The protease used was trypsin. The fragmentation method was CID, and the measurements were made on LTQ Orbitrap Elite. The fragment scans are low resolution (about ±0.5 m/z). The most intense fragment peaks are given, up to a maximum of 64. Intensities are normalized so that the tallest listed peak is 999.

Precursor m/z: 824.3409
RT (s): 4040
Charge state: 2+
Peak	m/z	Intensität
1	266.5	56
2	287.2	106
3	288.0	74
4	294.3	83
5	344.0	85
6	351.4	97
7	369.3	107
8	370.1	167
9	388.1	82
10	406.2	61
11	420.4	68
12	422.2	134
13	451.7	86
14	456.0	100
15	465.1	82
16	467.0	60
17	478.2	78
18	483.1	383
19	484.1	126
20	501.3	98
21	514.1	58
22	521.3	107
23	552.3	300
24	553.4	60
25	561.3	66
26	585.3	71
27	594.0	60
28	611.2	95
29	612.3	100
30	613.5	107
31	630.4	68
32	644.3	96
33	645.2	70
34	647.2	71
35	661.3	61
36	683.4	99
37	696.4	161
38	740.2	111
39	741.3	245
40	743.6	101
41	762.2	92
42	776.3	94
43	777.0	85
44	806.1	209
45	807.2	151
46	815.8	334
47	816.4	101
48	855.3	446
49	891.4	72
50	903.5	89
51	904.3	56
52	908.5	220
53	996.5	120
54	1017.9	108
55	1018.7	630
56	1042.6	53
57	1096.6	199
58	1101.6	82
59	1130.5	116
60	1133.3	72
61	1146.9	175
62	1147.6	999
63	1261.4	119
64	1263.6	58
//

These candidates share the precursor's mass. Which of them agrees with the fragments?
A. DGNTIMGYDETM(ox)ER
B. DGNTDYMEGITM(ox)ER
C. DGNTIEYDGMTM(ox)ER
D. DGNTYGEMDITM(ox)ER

Option C. The matched b and y ions number 8 for A, 6 for B, 13 for C and 7 for D.

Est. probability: 98%
Fragment annotation: 1147.6 y9, 1018.7 y8, 855.3 y7, 483.1 b5-H2O, 815.8 prec-H2O++, 552.3 y4, 908.5 b8, 1096.6 b10, 370.1 b4-H2O, 484.1 b5-H2O iso1, 1130.5 y9-NH3, 740.2 y6, 613.5 b6-NH3, 287.2 b3, 612.3 b6-H2O, 683.4 y5, 501.3 b5, 776.3 b7-NH3, 388.1 b4, 891.4 b8-NH3, 630.4 b6, 553.4 y4 iso1